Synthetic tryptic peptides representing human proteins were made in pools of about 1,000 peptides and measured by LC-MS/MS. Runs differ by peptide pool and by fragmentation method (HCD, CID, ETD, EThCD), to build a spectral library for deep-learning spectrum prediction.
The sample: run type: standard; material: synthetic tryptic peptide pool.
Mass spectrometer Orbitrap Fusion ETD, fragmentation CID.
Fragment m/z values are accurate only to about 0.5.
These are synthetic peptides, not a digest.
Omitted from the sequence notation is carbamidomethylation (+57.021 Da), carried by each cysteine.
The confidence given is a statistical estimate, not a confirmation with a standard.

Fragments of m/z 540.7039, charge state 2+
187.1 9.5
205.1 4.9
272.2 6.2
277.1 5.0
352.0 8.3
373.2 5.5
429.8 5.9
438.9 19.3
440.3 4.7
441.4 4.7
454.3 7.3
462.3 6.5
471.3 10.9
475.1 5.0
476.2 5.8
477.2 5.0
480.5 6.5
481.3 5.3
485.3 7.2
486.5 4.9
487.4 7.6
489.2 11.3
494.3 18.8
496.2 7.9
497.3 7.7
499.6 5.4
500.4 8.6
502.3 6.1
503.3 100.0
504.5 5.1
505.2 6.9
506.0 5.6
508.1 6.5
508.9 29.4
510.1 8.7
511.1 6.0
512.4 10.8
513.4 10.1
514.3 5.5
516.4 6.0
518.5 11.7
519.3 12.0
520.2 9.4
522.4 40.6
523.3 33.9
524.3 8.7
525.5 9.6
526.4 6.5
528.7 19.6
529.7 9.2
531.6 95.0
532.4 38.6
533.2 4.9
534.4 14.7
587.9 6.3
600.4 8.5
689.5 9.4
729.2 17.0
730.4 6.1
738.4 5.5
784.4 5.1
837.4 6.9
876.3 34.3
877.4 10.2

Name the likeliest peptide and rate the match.
  FHADEEM[Oxidation]EG | 98%

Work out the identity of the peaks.
y2 at 205.1, y3 at 352.0, b4 at 471.3, b5 at 600.4, b6 at 729.2, b7 at 876.3, b7²⁺ at 438.9, b8²⁺ at 503.3, y2-H2O at 187.1, parent-H2O²⁺ at 531.6, b6 13C at 730.4, b7 13C at 877.4

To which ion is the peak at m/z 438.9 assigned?
For m/z 438.9, the assignment is b7²⁺: the first 7 residues (FHADEEM), charge 2+.

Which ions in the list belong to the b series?
b4, b5, b6, b7 and b8.